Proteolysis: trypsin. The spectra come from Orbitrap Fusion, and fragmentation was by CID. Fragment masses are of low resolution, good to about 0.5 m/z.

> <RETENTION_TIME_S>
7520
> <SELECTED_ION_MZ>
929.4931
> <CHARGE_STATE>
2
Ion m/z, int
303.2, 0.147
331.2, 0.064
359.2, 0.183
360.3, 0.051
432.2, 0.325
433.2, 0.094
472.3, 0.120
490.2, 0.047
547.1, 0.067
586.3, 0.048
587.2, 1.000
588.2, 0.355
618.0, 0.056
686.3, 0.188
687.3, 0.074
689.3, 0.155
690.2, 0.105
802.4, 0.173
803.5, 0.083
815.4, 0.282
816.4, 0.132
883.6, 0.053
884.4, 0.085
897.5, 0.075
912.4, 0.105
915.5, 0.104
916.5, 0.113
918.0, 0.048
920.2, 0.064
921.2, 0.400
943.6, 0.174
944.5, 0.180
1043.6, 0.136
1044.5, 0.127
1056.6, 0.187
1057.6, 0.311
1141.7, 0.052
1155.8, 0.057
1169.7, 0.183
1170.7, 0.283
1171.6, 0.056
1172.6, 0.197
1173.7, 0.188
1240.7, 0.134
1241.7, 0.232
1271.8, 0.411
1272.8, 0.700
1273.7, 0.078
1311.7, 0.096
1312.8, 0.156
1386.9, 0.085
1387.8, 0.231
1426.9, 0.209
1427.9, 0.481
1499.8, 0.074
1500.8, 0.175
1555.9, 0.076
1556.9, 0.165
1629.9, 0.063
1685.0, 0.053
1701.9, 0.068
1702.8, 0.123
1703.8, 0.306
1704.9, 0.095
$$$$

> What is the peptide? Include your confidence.
1. [TMT6plex]-ELDVEQLLAADEQR | 99%

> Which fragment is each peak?
ion	m/z
y2	303.2
y3	432.2
y4	547.1
y5	618.0
y6	689.3
y7	802.4
y8	915.5
y9	1043.6
y10	1172.6
y11	1271.8
y12	1386.9
y13	1499.8
b1	359.2
b2	472.3
b3	587.2
b4	686.3
b5	815.4
b6	943.6
b7	1056.6
b8	1169.7
b9	1240.7
b10	1311.7
b11	1426.9
b12	1555.9
y8-H2O	897.5
a1	331.2
a8	1141.7
b1+i	360.3
y3+i	433.2
b3+i	588.2
b4+i	687.3
y7+i	803.5
b5+i	816.4

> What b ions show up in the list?
b1, b2, b3, b4, b5, b6, b7, b8, b9, b10, b11 and b12.

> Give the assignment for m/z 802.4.
The ion y7 accounts for m/z 802.4: the last 7 residues (LAADEQR), charge 1+.

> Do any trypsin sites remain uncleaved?
Missed sites: 0.